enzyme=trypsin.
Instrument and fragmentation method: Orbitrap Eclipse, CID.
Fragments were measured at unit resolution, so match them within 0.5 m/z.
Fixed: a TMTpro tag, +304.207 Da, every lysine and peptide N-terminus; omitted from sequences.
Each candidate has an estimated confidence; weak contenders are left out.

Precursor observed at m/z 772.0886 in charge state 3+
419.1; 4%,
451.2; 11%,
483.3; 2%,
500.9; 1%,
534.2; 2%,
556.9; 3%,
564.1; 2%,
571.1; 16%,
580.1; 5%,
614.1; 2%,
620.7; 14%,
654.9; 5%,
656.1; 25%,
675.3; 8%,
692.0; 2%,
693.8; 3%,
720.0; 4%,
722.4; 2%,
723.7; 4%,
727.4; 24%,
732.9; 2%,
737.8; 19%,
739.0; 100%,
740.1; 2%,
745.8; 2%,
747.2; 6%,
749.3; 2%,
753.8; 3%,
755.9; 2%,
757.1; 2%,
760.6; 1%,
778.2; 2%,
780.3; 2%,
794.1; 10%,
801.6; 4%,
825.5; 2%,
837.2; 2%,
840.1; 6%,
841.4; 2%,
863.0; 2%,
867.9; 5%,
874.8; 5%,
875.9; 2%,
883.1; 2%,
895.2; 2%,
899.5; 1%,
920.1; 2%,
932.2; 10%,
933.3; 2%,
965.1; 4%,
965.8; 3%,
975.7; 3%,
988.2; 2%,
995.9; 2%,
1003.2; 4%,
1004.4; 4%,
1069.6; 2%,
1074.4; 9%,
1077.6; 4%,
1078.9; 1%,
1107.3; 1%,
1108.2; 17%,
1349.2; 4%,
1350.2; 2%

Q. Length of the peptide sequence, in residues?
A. Its length is 15 residues.

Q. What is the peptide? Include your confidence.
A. SGSLEPEHVAYIFEK 0.99

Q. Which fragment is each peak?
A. 451.2 is y1+ | 580.1 is y2+ | 727.4 is y3+ | 1003.2 is y5+ | 1074.4 is y6+ | 571.1 is b8++ | 620.7 is b9++ | 737.8 is b11++ | 794.1 is b12++ | 867.9 is b13++ | 932.2 is b14++ | 656.1 is b10++ or y8++

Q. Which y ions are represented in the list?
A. y1, y2, y3, y5 and y6.

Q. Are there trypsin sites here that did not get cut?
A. No, none.

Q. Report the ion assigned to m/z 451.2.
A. It is y1+ at m/z 451.2: the last residue (K), charge 1+.